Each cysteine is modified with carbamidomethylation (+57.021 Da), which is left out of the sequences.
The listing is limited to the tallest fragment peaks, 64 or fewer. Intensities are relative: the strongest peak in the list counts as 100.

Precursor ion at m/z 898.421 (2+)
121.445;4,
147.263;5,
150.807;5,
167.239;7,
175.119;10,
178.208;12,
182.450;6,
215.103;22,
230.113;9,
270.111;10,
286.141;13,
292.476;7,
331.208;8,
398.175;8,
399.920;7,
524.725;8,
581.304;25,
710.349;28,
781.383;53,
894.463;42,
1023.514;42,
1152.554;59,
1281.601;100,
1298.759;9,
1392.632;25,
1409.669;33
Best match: VDATQEQ(deam)ELAESYGVR
Certainty: confident
Modified residues: deamidation on Q7 | Molecular formula: C75H118N20O31 | Calculated monoisotopic mass: 1794.8272 Da | Share of listed intensity explained: 84% | Bonds covered: 12 of 15
Fragment annotation:
mz,ion
175.119,y1
215.103,b2
230.113,int TQ
286.141,b3
331.208,y3
581.304,y5
710.349,y6
781.383,y7
894.463,y8
1023.514,y9
1152.554,y10
1281.601,y11
1392.632,y12-NH3
1409.669,y12

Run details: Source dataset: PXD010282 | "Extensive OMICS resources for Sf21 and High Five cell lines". Organisms in this study: Spodoptera frugiperda and Trichoplusia ni. Recorded for this sample: strain: High Five; material: cells; extract: tryptic peptides, high pH reversed-phase prefractionated; method: MaxQuant Andromeda peak list, HCD FTMS. Digestion: trypsin. The software merged each recognised isotope cluster into one peak at charge 1.